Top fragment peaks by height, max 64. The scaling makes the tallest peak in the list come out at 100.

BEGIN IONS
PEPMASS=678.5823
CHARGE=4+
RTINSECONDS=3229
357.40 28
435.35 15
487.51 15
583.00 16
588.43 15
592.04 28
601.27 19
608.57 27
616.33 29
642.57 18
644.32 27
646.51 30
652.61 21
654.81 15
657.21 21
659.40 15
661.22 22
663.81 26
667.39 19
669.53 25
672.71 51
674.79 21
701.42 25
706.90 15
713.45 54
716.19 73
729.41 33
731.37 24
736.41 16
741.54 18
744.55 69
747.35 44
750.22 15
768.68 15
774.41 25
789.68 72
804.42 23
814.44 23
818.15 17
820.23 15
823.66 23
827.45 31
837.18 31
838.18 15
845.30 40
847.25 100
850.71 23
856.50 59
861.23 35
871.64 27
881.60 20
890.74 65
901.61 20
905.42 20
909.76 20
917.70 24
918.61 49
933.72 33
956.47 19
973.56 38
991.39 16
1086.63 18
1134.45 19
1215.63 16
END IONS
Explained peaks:
ion	m/z
y3 +YPR	435.35
y6 +PLV	744.55
y8 +TK	973.56
y8++	487.51
y9 +L	1086.63
y10 +E	1215.63
y10++	608.57
y11++ +Q	672.71
y12++ +S	716.19
y13++ +F	789.68
y14++ +D	847.25
y15++ +S	890.74
y16++ +S	933.72
y17+++ +N	661.22
y22+++	856.50
b6	644.32
b7 +S	731.37
b8 +N	845.30
b11 +SSD	1134.45
y17++ or a10	991.39
Matches: {"GSPRDMSNSSDFSQELTKPLVYPR": "confident"}
Mods: none; Matched intensity: 43%; Bonds covered: 14 of 23; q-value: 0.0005; Taxon: Pogona vitticeps; Neutral mass: 2710.300 Da; Stretches of unproven order: G1-S2, P3-M6, T17-K18, P19-V21, Y22-R24

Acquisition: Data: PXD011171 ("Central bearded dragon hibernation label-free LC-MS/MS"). The sample originates from Pogona vitticeps. The enzyme used for digestion was trypsin. Acquired on Orbitrap Fusion Lumos. Low-resolution MS/MS; allow 0.5 m/z on fragment masses.